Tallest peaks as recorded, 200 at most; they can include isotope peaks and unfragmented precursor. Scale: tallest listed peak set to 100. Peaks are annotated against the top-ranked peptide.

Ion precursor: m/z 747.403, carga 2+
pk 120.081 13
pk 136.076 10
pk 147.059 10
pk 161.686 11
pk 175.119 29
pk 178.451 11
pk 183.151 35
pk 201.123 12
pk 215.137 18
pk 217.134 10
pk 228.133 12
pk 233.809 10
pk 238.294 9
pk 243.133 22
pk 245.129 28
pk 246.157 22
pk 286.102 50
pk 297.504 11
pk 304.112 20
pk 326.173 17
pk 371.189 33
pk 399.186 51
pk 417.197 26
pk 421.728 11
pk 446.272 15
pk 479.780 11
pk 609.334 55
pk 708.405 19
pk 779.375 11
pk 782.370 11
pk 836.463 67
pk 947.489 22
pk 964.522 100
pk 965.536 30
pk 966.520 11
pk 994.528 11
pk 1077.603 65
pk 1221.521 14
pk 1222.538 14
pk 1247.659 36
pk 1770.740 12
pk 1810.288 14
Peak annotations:
mz,ion
175.12,y1 +R
246.16,y2 +A
446.27,y4 +SI
609.33,y5 +Y
708.41,y6 +V
836.46,y7 +Q
964.52,y8 +Q
1077.60,y9 +L
304.11,b3 +ESS
417.20,b4 +L
947.49,y8-17
286.10,b3-18
399.19,b4-18
201.12,SL internal
228.13,QV internal
136.08,imm(Y)
Potential peptides: {"ESSLLQQVYSIAR": "99%"}
Mods: none; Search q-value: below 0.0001; Protein's organism: Bacillus subtilis; Observed mass: 1492.791 Da; Order not shown by the fragments: E1-S3, S10-I11

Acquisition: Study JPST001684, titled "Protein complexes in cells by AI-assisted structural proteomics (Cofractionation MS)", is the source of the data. Derived from Bacillus subtilis subsp. subtilis str. 168. Conditions of this sample: strain: 168. The protease used was trypsin. Tandem mass spectra were obtained on Q Exactive.